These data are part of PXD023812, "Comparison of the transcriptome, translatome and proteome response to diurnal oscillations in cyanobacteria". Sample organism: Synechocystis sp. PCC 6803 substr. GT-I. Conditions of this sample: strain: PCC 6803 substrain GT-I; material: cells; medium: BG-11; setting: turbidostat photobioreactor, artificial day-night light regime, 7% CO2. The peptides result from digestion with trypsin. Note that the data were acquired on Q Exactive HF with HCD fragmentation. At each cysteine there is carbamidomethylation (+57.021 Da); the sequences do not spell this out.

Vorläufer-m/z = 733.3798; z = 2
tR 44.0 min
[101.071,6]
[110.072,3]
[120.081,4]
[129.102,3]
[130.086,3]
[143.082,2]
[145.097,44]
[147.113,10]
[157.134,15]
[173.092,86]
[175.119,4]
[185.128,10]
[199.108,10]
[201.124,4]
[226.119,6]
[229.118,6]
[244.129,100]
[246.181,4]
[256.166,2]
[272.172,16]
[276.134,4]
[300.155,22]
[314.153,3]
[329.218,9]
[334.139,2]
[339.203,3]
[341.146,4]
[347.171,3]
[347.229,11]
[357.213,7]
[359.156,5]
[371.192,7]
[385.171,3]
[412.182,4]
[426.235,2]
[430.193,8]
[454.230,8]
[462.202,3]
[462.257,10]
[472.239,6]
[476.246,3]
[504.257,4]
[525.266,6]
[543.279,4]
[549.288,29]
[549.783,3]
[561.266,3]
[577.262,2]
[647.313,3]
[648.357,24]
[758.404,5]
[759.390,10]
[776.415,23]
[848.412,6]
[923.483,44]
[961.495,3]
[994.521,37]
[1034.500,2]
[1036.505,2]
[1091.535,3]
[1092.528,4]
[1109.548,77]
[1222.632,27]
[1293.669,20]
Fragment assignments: 147.113 is y1 +K, 246.181 is y2 +V, 347.229 is y3 +T, 462.257 is y4 +D, 549.288 is y5 +S, 648.357 is y6 +V, 776.415 is y7 +Q, 923.483 is y8 +F, 994.521 is y9 +A, 1109.548 is y10 +D, 1222.632 is y11 +L, 1293.669 is y12 +A, 173.092 is b2 +TA, 244.129 is b3 +A, 357.213 is b4 +L, 472.239 is b5 +D, 543.279 is b6 +A, 129.102 is y1-H2O, 130.086 is y1-NH3, 329.218 is y3-H2O, 758.404 is y7-H2O, 759.390 is y7-NH3, 1091.535 is y10-H2O, 1092.528 is y10-NH3, 226.119 is b3-H2O, 339.203 is b4-H2O, 454.230 is b5-H2O, 525.266 is b6-H2O, 145.097 is a2, 143.082 is internal AA, 157.134 is internal AL-CO, 185.128 is internal AL, 201.124 is internal TV, 229.118 is internal LD, 256.166 is internal AAL, 276.134 is internal FQ, 300.155 is internal ALD, 334.139 is internal DAF, 347.171 is internal AFQ, 371.192 is internal AALD, 430.193 is internal QVSD, 462.202 is internal DAFQ, 101.071 is imm. Q, 120.081 is imm. F
Peptide candidates:
1) TAALDAFQVSDTVK (confidence 99%)
Modified residues: none
Calculated monoisotopic mass: 1464.7460 Da
Error: -0.7 ppm
Bond coverage: 12 of 13
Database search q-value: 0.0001
Source protein: Carboxyaminopropylagmatine dehydrogenase (slr0049, Q55131)
Residues: 53-66
Protein's organism: Synechocystis sp.
Observed mass: 1464.745 Da
Residues the ladder does not order: T1-A2